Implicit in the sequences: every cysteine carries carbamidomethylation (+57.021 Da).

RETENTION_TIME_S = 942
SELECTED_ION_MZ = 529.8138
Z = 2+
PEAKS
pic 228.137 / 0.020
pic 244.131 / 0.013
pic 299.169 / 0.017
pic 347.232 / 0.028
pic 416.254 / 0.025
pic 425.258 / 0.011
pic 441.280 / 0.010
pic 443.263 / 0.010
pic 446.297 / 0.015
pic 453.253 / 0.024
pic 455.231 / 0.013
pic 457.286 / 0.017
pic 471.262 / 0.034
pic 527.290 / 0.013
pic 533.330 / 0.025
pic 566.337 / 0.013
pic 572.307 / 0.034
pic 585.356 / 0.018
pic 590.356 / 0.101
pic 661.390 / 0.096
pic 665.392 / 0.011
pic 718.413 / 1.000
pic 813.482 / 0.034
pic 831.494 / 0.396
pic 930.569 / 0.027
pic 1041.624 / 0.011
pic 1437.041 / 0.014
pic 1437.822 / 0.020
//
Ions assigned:
228.137	b3
244.131	int(GSV)
347.232	y3
416.254	y9++
446.297	y4
533.330	y5
590.356	y6
661.390	y7
718.413	y8
813.482	y9-H2O
831.494	y9
930.569	y10
Peptide: GAVIGAGSVVTK (near certain)
Calculated monoisotopic mass: 1057.6132 Da
Matched intensity: 87%
Bonds covered: 8 of 11
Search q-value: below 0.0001
Precursor neutral mass: 1057.613 Da
Stretches of unproven order: G1-A2, V10-K12

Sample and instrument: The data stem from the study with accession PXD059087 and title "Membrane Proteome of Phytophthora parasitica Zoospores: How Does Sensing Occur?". The sample originates from Phytophthora nicotianae. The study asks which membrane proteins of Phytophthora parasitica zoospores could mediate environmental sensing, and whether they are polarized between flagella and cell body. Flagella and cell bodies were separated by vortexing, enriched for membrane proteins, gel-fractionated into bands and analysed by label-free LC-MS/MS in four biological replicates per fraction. The sample: material: zoospore flagella membrane fraction; time: zoospore stage; medium: V8 liquid medium, then 2% water agar for 7 days, zoospores released in water; extract: membrane-enriched (Mem-PER), SDS-PAGE gel band in-gel tryptic digest. Enzyme: trypsin. What were the spectra measured on? timsTOF Pro.